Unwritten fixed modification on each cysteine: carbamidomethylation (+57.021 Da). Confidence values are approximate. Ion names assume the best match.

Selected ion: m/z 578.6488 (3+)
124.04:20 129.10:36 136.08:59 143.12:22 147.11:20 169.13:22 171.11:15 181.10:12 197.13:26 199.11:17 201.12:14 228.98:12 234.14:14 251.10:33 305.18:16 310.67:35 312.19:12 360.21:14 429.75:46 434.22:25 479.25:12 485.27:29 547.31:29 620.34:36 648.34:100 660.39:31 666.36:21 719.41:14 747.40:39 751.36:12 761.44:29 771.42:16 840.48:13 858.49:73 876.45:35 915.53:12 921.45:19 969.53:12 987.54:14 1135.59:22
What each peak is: y1 +K = 147.11, y2 +S = 234.14, y3 +A = 305.18, y4 +E = 434.22, y5 +I = 547.31, y6 +L = 660.39, y7 +T = 761.44, y8 +P = 858.49, y8²⁺ = 429.75, y9 +E = 987.54, b4 = 485.27, b5 +Y = 648.34, b6 +V = 747.40, b7 +E = 876.45, y1-H2O = 129.10, y8-H2O = 840.48, y9-H2O = 969.53, a5 = 620.34, a6 = 719.41, internal PT-CO = 171.11, internal PT-H2O = 181.10, internal PT = 199.11, internal PTL = 312.19, immonium Y = 136.08
Proposed peptide: LKENYVEPTLIEASK (0.99)
Mods: none | Molecular formula: C78H128N18O26 | Precursor error: -0.1 ppm | Bonds covered: 11 of 14 | Neutral mass: 1732.925 Da

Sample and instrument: Sample details: organism: Metallosphaera javensis and Candidatus Micrarchaeota ARM-1; material: whole cells; treatment: co-culture with symbiont ARM-1. Proteolysis: trypsin. Instrument = Orbitrap Exploris 480; fragmentation = HCD.